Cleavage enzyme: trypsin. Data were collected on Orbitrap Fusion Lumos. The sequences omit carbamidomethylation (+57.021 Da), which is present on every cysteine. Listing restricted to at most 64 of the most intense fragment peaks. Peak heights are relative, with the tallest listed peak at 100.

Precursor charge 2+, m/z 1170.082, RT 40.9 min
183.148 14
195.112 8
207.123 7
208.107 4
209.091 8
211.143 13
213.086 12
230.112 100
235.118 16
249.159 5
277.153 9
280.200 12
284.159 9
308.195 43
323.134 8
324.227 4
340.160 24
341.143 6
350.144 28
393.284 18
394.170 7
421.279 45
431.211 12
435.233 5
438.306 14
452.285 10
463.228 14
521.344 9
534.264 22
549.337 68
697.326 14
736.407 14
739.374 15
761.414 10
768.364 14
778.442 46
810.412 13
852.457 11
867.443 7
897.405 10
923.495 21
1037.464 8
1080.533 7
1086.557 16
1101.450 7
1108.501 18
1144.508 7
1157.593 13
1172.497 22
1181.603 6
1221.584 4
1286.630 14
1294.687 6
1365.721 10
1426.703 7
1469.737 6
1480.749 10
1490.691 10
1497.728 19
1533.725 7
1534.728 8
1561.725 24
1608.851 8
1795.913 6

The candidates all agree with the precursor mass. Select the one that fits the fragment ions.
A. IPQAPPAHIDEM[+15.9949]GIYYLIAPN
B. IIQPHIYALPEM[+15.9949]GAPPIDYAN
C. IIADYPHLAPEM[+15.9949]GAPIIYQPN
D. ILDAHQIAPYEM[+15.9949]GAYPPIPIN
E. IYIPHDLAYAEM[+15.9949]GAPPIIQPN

The answer is E. Count of matched b and y ions: 2 for A, 1 for B, 3 for C, 0 for D and 11 for E.

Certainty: firm, 99%
Peak labels:
- y2-NH3, 213.086
- y2, 230.112
- a2, 249.159
- b2, 277.153
- internal PPI, 308.195
- internal PII, 324.227
- y3-H2O, 340.160
- y3-NH3, 341.143
- internal PHD, 350.144
- internal PPII, 421.279
- internal PIIQ, 452.285
- internal IPHD, 463.228
- internal PHDLA, 534.264
- internal PPIIQ, 549.337
- internal PHDLAY, 697.326
- b6, 739.374
- y7-NH3, 761.414
- y7, 778.442
- b7, 852.457
- b8, 923.495
- b9, 1086.557
- b10, 1157.593
- b11, 1286.630
- b13, 1490.691
- b14-CH4SO, 1497.728
- a14, 1533.725
- a14 13C, 1534.728
- b14, 1561.725